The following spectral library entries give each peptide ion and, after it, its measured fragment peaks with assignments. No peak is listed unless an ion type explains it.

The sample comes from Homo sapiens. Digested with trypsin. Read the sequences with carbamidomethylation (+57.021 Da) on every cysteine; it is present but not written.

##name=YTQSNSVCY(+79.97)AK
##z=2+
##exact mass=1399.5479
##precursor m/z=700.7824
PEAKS
    237.119 [15] a2
    461.183 [22] y3
    559.716 [14] y9-H2O(2+)
    568.726 [21] y9(2+)
    619.250 [22] y10(2+)
    621.209 [44] y4
    692.273 [29] precursor-NH3(2+)
    720.282 [24] y5
    807.315 [61] y6
    921.354 [42] y7
    1008.384 [100] y8
    1118.430 [10] y9-H2O
    1119.421 [36] y9-NH3
    1136.438 [17] y9
    1237.478 [9] y10
END
Confidence in the match: 99%